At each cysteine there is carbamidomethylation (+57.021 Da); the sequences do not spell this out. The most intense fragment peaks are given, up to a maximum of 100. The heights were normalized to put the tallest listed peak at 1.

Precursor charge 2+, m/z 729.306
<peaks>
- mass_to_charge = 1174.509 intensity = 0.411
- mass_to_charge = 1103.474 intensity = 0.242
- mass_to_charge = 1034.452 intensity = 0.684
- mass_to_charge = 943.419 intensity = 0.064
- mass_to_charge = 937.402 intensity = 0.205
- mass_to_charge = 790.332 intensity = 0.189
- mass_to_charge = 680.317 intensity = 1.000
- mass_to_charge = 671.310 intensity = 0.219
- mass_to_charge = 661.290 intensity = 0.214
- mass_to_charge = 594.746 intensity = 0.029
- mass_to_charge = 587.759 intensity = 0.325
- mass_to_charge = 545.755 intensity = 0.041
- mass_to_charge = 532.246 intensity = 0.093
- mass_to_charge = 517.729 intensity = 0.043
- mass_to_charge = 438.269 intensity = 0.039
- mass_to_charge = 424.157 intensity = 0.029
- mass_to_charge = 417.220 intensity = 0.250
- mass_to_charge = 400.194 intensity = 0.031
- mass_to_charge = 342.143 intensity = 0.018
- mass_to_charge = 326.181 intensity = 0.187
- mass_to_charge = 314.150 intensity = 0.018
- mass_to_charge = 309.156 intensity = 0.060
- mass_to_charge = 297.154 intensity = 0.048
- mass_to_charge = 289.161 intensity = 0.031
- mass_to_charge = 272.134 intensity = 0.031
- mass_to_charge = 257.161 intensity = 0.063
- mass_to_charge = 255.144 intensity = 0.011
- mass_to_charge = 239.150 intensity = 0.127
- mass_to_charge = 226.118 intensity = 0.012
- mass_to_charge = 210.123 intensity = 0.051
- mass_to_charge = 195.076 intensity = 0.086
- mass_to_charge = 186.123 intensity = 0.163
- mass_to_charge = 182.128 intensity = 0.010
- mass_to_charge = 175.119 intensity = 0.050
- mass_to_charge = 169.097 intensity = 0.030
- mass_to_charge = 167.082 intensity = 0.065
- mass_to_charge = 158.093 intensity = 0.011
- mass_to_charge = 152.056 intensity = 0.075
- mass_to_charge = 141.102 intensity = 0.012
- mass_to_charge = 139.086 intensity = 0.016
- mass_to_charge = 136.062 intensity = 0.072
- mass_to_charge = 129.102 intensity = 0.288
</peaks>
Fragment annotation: y1-17 (158.093), b2-17 (169.097), y1 (175.119), b2 (186.123), b3-18 (239.150), b3 (257.161), y2-17 (272.134), y2 (289.161), b4-98 (326.181), y3-17 (400.194), y3 (417.220), b4 (424.157), y8^2 (517.729), y4 (532.246), y10-98^2 (587.759), y5 (661.290), precursor-98^2 (680.317), y6 (790.332), y7 (937.402), b9-98 (943.419), y8 (1034.452), y9-98 (1103.474), y10-98 (1174.509)
Proposed peptide: GKAS(+79.97)PFEEDQNR
How sure: 0.99
Monoisotopic mass: 1456.5984 Da | Share of listed intensity explained: 79% | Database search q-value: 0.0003 | Source protein: Pumilio homolog 2 (PUM2, Q8TB72) | Organism: Homo sapiens | Measured neutral mass: 1456.597 Da | Order not fixed by the main ion series: G1-K2

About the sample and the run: The origin of the sample is Homo sapiens. The sample: material: cancer cell line. Cleaved with trypsin. The experiment used Q Exactive Plus as its mass spectrometer.